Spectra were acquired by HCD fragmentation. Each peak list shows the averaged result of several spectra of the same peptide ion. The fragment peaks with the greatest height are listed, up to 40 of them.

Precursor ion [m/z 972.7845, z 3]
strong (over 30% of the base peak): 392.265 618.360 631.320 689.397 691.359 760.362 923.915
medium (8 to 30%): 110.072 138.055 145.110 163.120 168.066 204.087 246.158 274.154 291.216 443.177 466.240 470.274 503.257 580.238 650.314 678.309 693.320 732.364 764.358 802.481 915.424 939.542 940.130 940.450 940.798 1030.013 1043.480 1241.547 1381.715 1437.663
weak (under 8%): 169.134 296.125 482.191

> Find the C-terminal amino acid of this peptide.
Lysine [K].

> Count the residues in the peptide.
23 residues long.

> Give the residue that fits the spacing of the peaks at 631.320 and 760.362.
A gap of 129.042 fits glutamate (E), residue mass 129.043.

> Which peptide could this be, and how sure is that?
[iTRAQ4plex]-ETQQEPGEES[Phospho]PVPSEEHLAPETK[iTRAQ4plex]
Match confidence: confident, 99%

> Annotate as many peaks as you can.
618.360 [y4+], 760.362 [b5+], 689.397 [y5+], 691.359 [y11++], 631.320 [b4+], 392.265 [y2+], 291.216 [y1+], 802.481 [y6+], 503.257 [b3+], 1030.013 [y18-H3PO4++], 1381.715 [y11+], 145.110 [tag ion], 110.072 [H immonium], 693.320 [internal PSEEHL], 580.238 [internal PSEEH], 939.542 [y7+], 274.154 [b1+], 940.798 [p-H3PO4+++ 13C2], 940.130 [p-H3PO4+++], 940.450 [p-H3PO4+++ 13C], 1437.663 [b12-H3PO4+], 470.274 [y7++], 1043.480 [b8+], 1241.547 [b10-H3PO4+], 443.177 [internal PSEE], 246.158 [a1+], 732.364 [a5+]